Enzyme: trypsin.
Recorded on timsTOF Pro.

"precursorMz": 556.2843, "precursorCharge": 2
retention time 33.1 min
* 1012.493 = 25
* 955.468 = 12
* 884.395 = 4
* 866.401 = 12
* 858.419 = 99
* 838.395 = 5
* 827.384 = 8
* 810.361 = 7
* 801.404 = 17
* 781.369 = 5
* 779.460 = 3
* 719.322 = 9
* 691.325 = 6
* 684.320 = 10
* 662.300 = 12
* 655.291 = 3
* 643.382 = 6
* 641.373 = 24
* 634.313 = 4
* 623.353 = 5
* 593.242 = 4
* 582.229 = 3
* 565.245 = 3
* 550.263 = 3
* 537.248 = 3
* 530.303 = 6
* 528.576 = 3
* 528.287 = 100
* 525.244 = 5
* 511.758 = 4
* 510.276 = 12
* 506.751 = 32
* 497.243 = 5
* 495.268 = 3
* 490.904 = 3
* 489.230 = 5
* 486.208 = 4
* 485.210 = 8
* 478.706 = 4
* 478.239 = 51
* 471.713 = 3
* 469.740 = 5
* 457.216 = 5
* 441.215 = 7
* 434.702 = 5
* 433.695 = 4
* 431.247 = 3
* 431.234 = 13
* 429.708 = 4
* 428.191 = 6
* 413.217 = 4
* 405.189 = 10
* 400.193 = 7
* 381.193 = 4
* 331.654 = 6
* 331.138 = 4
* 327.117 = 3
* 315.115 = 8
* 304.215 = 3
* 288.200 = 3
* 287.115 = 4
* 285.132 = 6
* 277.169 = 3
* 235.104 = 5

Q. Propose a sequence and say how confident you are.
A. VGPGC(cam)LPHFK (0.99)

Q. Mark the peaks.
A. {"431.234": "y3", "528.287": "y4", "641.373": "y5", "801.404": "y6", "858.419": "y7", "429.708": "y7++", "955.468": "y8", "478.239": "y8++", "1012.493": "y9", "506.751": "y9++", "510.276": "y4-H2O", "285.132": "int. HF", "331.138": "int. GC(cam)L", "428.191": "int. PGC(cam)L", "495.268": "int. LPHF", "525.244": "int. PGC(cam)LP", "662.300": "int. PGC(cam)LPH"}

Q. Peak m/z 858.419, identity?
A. The peak at m/z 858.419 is y7: the last 7 residues (GCLPHFK), charge 1+.

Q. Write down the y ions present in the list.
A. y3, y4, y5, y6, y7, y8 and y9.

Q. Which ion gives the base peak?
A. m/z 528.287 corresponds to y4, i.e. the last 4 residues (PHFK), charge 1+.